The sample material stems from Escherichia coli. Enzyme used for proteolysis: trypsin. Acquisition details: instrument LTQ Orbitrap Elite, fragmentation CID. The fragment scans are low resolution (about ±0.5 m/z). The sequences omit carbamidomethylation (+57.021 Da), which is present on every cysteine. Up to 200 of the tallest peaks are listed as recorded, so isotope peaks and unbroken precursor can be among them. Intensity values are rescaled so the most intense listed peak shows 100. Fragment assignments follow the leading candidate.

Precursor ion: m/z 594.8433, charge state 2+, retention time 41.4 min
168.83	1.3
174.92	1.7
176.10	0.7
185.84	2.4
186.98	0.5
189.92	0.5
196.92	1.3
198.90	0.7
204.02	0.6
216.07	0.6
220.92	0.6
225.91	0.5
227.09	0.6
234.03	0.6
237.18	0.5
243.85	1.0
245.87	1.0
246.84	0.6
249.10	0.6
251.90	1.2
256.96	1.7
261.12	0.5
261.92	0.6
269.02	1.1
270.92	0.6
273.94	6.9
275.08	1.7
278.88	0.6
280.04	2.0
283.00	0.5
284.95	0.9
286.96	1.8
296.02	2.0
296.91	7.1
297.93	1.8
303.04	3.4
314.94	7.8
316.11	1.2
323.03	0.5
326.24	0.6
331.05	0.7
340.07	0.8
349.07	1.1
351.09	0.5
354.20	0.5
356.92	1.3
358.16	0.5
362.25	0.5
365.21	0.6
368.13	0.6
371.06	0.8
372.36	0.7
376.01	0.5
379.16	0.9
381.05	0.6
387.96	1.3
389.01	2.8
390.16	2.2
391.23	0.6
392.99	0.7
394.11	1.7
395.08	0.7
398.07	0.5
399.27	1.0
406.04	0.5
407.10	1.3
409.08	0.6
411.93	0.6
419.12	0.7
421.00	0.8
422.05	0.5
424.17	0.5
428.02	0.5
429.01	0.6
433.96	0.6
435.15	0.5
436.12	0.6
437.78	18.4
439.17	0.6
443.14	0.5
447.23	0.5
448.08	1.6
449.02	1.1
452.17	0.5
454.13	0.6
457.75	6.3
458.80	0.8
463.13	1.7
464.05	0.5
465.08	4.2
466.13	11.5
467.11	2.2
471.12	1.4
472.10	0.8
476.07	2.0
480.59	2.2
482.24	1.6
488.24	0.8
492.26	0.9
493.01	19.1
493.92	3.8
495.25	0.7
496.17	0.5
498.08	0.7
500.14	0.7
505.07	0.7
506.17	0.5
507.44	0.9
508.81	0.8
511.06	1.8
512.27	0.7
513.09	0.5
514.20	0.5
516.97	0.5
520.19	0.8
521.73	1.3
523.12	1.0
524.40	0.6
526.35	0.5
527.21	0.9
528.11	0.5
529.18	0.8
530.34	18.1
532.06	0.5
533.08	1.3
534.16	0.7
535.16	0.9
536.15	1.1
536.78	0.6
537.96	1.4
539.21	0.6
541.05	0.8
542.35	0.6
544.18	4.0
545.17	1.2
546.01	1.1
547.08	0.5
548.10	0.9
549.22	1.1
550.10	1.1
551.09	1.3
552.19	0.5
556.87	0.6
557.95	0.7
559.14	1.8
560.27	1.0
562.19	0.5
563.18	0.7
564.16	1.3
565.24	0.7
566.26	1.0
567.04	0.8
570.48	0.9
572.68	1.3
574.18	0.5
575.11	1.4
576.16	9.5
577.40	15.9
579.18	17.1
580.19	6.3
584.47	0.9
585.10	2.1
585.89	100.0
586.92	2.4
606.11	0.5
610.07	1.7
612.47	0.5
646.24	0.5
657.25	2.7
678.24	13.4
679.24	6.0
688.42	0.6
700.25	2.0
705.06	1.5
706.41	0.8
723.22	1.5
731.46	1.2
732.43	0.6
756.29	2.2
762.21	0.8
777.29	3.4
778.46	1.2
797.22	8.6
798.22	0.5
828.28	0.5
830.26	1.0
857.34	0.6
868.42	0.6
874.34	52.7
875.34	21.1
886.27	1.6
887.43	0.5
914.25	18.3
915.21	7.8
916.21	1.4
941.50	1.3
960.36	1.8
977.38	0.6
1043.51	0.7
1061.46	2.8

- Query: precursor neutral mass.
  1187.672 Da, which is the difference m/z − 1.00728 multiplied by 2.

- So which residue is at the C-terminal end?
  It is arginine (R).

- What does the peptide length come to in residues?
  It has 10 residues.

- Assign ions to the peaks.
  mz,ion
303.04,y_2 +KR
466.13,y_3 +Y
579.18,y_4 +L
678.24,y_5 +V
777.29,y_6 +V
389.01,y_6++
874.34,y_7 +P
437.78,y_7++
530.34,y_9++ +GQ
314.94,b_3 +EGQ
296.91,b_3-H2O
493.01,b_5-H2O
585.89,prec-H2O++
467.11,y_3 isotope
493.92,b_5-H2O isotope
580.19,y_4 isotope
679.24,y_5 isotope
778.46,y_6 isotope
875.34,y_7 isotope

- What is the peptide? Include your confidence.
  EGQPVVLYKR (confidence 0.99)

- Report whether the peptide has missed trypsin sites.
  Cleavage did not occur after K9; the total is 1.